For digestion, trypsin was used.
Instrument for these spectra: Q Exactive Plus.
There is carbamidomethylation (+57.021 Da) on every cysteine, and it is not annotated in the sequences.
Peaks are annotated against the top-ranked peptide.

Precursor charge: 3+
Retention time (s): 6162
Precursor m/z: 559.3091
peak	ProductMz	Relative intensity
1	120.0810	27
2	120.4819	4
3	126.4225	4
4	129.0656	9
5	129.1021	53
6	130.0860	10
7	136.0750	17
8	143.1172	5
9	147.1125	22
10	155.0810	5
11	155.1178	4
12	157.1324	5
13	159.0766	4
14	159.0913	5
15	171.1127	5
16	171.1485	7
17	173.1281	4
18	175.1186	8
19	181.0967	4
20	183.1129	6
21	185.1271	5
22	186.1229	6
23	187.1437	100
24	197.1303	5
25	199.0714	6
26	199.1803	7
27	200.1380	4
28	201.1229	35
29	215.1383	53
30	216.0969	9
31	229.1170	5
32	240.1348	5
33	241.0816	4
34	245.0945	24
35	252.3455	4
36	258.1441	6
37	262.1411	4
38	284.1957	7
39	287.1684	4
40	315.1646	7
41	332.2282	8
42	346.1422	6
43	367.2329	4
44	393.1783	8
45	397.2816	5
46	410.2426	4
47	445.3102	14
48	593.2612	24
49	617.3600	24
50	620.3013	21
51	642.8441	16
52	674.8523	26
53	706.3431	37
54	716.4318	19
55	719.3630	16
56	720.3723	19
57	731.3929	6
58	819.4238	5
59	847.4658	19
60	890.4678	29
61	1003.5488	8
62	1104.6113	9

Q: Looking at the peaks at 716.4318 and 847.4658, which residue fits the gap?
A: Delta = 131.0340; match: methionine (M) (residue mass 131.0405).

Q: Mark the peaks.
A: y1 = 147.1125, y3 = 332.2282, y4 = 445.3102, y6 = 617.3600, y7 = 716.4318, y8 = 847.4658, y10 = 1003.5488, y11 = 1104.6113, y13^2+ = 674.8523, y14^2+ = 731.3929, b2 = 215.1383, y1-H2O = 129.1021, y1-NH3 = 130.0860, b2-H2O = 197.1303, a2 = 187.1437, internal-TGV-H2O = 240.1348, internal-TGV = 258.1441, internal-PM[Oxidation]T = 346.1422

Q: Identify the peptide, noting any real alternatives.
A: TLLPM[Oxidation]TGVMVGDIGKK
Confidence: 0.99
Likely interfering peptide: EVALLAEMDK [z=2] - b2 = 229.1170, y2 = 262.1411, y3 = 393.1783, y5 = 593.2612, y6 = 706.3431, y7 = 819.4238, y8 = 890.4678